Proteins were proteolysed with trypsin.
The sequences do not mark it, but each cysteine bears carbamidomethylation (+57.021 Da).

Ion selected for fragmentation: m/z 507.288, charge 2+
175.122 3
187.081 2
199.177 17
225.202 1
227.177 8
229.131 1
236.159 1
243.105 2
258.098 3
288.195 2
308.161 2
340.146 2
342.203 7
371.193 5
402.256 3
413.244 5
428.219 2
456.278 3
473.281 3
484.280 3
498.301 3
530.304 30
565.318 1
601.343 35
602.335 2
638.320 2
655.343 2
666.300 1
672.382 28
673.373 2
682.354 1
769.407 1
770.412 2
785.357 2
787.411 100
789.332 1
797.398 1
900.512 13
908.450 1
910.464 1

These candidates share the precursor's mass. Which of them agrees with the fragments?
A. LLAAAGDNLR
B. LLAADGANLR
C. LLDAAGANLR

Result: C, LLDAAGANLR.

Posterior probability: 99%
Annotated peaks: y1 175.122, y2 288.195, y3 402.256, y4 473.281, y5 530.304, y6 601.343, y7 672.382, y8 787.411, y9 900.512, b2 227.177, b3 342.203, b4 413.244, b5 484.280, y7-NH3 655.343, y8-H2O 769.407, y8-NH3 770.412, a2 199.177, a5 456.278, p-H2O^2+ 498.301, internal LDAA 371.193